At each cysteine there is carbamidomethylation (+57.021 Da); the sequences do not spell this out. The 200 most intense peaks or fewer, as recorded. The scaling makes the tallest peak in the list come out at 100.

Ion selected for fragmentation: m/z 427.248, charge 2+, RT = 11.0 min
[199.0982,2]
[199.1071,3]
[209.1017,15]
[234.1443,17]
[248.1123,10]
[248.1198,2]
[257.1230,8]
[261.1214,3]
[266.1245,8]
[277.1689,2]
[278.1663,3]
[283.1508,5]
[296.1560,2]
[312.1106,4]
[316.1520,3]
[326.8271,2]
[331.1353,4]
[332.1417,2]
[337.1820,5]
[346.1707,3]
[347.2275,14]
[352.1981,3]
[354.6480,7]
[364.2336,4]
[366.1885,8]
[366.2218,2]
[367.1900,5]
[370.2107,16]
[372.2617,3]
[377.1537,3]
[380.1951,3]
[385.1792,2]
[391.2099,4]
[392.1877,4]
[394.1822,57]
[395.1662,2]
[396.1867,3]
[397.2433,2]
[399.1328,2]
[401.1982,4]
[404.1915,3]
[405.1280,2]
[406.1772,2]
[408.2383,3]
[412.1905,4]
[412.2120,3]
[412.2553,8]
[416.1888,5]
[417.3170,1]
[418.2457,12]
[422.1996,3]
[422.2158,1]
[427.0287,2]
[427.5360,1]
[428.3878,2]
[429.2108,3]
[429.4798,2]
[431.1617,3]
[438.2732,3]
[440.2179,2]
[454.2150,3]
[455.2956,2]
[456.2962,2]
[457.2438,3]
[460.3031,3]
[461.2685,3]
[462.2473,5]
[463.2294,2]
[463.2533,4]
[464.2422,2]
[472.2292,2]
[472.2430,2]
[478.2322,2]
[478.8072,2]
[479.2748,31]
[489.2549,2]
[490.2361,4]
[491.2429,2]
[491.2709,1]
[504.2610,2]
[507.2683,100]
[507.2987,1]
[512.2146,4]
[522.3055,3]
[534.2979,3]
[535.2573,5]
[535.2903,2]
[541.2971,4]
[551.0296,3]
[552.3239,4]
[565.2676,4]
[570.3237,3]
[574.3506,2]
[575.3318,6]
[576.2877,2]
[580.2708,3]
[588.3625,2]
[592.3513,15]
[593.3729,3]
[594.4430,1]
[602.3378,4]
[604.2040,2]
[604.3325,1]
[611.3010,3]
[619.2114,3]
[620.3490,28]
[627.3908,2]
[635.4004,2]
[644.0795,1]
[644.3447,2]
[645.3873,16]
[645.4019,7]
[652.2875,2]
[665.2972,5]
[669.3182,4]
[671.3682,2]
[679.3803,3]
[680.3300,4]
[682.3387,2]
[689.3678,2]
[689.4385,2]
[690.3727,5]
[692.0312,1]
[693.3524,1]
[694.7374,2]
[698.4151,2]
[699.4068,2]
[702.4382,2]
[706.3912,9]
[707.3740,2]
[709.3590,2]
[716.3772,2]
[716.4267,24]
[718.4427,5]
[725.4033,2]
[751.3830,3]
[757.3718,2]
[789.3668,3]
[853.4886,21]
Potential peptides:
* HAGQLISK (confidence 0.99)
Calculated monoisotopic mass: 852.4818 Da
Explained intensity: 52%
Bond coverage: 7 of 7
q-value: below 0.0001
Source protein: Low-specificity L-threonine aldolase (CCNA_03190, A0A0H3CBP0)
Protein positions: 234-241
Peak assignments:
- b2+, 209.1017
- y2+, 234.1443
- b3-H2O+, 248.1123
- internal AGQ, 257.1230
- b3+, 266.1245
- y3+, 347.2275
- a4+, 366.1885
- b4-NH3+, 377.1537
- b4+, 394.1822
- internal GQLI, 412.2553
- p-H2O++, 418.2457
- y4+, 460.3031
- b5-H2O+, 489.2549
- b5-NH3+, 490.2361
- b5+, 507.2683
- y5+, 588.3625
- a6+, 592.3513
- b6-H2O+, 602.3378
- b6+, 620.3490
- y6-H2O+, 627.3908
- y6+, 645.3873
- b7-H2O+, 689.3678
- y7-H2O+, 698.4151
- y7-NH3+, 699.4068
- b7+, 707.3740
- y7+, 716.4267
- p+, 853.4886

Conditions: Sample species: Caulobacter vibrioides NA1000. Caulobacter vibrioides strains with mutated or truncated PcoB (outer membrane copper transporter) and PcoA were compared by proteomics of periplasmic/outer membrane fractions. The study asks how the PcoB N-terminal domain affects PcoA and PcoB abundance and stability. Conditions of this sample: strain: NA1000; medium: PYE. Digestion protease: trypsin. Acquisition instrument: timsTOF Pro.